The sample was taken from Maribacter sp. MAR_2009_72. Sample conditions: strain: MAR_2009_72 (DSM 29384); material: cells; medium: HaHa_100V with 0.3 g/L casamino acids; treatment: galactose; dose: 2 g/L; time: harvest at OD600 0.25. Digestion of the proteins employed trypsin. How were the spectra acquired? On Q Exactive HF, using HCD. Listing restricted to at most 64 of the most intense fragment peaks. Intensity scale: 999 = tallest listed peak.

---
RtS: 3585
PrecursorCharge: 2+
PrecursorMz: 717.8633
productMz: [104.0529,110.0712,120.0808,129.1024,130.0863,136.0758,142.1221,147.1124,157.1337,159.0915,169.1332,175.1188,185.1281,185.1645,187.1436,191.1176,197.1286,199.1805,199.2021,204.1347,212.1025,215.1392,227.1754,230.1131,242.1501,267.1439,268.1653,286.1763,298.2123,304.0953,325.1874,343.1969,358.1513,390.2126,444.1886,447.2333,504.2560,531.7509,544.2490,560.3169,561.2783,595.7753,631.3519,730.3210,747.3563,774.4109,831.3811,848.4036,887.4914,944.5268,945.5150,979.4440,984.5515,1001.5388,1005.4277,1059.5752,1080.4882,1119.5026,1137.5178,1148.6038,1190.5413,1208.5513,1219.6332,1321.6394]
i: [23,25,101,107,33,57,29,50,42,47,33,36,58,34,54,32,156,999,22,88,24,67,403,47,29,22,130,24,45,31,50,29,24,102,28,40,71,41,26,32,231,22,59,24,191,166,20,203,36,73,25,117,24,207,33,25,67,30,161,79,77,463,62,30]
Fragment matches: 147.1124 (y1), 204.1347 (y2), 390.2126 (y3), 504.2560 (y4), 561.2783 (y5), 747.3563 (y6), 848.4036 (y7), 979.4440 (y8), 1080.4882 (y9), 1137.5178 (y10), 1208.5513 (y11), 1321.6394 (y12), 227.1754 (b2), 298.2123 (b3), 129.1024 (y1-H2O), 130.0863 (y1-NH3), 544.2490 (y5-NH3), 831.3811 (y7-NH3), 1119.5026 (y10-H2O), 1190.5413 (y11-H2O), 595.7753 (y11-H2O++), 199.1805 (a2), 157.1337 (internal-IA-CO), 185.1281 (internal-IA), 212.1025 (internal-AGT-H2O), 230.1131 (internal-AGT), 242.1501 (internal-IAG), 343.1969 (internal-IAGT), 358.1513 (internal-WGN), 104.0529 (imm M), 159.0915 (imm W)
Top candidate: IIAGTMTWGNWGK 0.99
Molecular formula: C66H99N17O17S
Precursor error: -0.4 ppm
Observed mass: 1433.712 Da
Order not shown by the fragments: none